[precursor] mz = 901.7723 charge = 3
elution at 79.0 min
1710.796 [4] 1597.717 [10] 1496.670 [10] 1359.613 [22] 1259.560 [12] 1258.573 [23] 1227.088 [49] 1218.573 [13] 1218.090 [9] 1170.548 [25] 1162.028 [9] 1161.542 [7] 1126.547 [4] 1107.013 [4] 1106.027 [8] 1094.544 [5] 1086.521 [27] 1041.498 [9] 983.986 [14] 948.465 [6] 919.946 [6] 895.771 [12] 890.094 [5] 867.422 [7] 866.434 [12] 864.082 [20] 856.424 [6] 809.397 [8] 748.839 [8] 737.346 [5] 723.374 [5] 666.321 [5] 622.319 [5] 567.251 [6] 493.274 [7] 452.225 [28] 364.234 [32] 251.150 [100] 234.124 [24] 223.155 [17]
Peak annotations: y3 at 452.225, y4 at 567.251, y5 at 666.321, y7 at 866.434, y9 at 1086.521, y11 at 1258.573, y12 at 1359.613, y13 at 1496.670, y13++ at 748.839, y14 at 1597.717, y15 at 1710.796, y16++ at 919.946, y17++ at 948.465, y18++ at 983.986, y19++ at 1041.498, y20++ at 1106.027, y21++ at 1170.548, y22++ at 1227.088, y23+++ at 864.082, b2 at 251.150, b3 at 364.234, b4 at 493.274, b5 at 622.319, b6 at 737.346, b13++ at 723.374, b15++ at 809.397, b21++ at 1126.547, y21-H2O++ at 1161.542, y21-NH3++ at 1162.028, y22-H2O++ at 1218.090, y22-NH3++ at 1218.573, a2 at 223.155, p-H2O+++ at 895.771
Potential peptides:
  LHLEEDAGKLTHTGDGYSLVDYNR (99%)
Mods: none; Theoretical neutral mass: 2702.2936 Da; Mass error: +0.5 ppm; Bonds covered: 18 of 23; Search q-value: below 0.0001; From protein: Aspartyl/glutamyl-tRNA(Asn/Gln) amidotransferase subunit B (gatB, A0ABM5LTF7); Residues: 121-144; Measured neutral mass: 2702.295 Da

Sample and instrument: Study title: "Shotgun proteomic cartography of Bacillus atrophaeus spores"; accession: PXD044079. Sample origin: Bacillus atrophaeus ATCC 9372. The sample: strain: ATCC 9372; material: spores; extract: SDS-PAGE single band, trypsin digest. Digestion was done with trypsin. Which instrument? Q Exactive HF.